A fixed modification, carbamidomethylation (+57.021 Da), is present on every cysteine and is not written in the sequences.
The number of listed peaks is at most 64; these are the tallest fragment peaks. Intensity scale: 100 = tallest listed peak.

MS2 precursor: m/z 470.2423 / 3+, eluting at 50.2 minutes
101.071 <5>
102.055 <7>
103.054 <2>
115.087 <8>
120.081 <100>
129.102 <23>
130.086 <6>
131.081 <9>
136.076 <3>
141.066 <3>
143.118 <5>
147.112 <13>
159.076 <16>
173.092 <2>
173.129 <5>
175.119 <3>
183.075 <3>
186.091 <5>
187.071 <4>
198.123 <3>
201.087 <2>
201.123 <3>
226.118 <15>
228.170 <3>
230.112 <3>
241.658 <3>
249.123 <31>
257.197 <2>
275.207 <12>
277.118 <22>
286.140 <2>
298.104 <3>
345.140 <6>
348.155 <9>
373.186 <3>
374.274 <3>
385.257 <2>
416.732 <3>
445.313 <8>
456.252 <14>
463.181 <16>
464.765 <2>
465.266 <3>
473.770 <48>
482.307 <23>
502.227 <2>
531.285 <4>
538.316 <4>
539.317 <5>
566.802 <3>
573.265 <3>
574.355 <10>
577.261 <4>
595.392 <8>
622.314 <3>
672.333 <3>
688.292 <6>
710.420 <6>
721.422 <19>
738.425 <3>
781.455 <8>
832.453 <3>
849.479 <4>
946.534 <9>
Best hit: FEADPQFEAVKK (confidence 99%)
Calculated monoisotopic mass: 1407.7034 Da | Intensity explained: 75% | Bonds covered: 10 of 11 | Species: Marchantia polymorpha | Precursor neutral mass: 1407.705 Da
Ions assigned: y1 (147.112), y2 (275.207), y3 (374.274), y4 (445.313), y5 (574.355), y6 (721.422), y7 (849.479), y8 (946.534), y8++ (473.770), y9++ (531.285), y10++ (566.802), b2 (277.118), b3 (348.155), b4 (463.181), b6 (688.292), y1-H2O (129.102), y1-NH3 (130.086), y2-H2O (257.197), y7-NH3 (832.453), y7-NH3++ (416.732), y8-H2O++ (464.765), y11-H2O++ (622.314), a2 (249.123), internal AD-CO (159.076), internal EA-CO (173.092), internal EA-H2O (183.075), internal AD (187.071), internal PQ-CO (198.123), internal EA (201.087), internal PQ (226.118), internal VK (228.170), internal PQF (373.186), internal PQFE (502.227), internal PQFEA (573.265), internal PQFEAV (672.333), Imm-Q (101.071), Imm-E (102.055), Imm-F (120.081)

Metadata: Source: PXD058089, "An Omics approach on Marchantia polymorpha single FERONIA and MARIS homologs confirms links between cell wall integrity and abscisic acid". Taxon: Marchantia polymorpha. The sample: run type: fraction series; material: thallus with rhizoids; pooled conditions: Tak-1, Tak-2, Mpfer-1, Mpmri-1; extract: strong cation exchange fractionation; fraction: SCX fraction 6. The peptides come from proteins digested with trypsin. Instrument = Q Exactive Plus; fragmentation = HCD.